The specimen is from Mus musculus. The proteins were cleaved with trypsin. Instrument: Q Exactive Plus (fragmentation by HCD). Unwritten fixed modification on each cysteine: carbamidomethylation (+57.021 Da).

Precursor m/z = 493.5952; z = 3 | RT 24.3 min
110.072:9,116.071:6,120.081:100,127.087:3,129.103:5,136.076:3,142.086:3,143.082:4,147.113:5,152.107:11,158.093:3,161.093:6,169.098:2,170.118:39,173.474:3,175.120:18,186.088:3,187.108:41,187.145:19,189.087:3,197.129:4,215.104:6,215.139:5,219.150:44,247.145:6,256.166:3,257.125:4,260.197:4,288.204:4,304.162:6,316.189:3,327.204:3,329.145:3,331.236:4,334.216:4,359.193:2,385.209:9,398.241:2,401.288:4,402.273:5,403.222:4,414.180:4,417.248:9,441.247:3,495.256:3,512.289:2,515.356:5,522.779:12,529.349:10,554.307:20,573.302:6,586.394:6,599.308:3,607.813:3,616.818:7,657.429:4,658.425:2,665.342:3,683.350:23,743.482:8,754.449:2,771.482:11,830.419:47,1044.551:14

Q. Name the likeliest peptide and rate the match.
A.
  FVSTK[+86.0368]FEHLER (strong)

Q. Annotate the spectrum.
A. imm. H 110.072; imm. F 120.081; y1-NH3+ 158.093; int(ST-CO) 161.093; int(VS-H2O) 169.098; y1+ 175.120; int(VS) 187.108; int(ST) 189.087; a2+ 219.150; b2+ 247.145; y2+ 304.162; int(TK[+86.0368]) 316.189; int(STK[+86.0368]-H2O) 385.209; int(STK[+86.0368]) 403.222; int(FEH) 414.180; y3+ 417.248; y7++ 522.779; y4+ 554.307; y8++ 573.302; y9-H2O++ 607.813; y9++ 616.818; y5-H2O+ 665.342; y5+ 683.350; y6+ 830.419; y7+ 1044.551

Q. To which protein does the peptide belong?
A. Trafficking protein particle complex subunit 11 (Trappc11, B2RXC1), residues 894 to 904.

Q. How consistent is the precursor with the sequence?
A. Theoretical m/z 493.5928; mass error +4.9 ppm.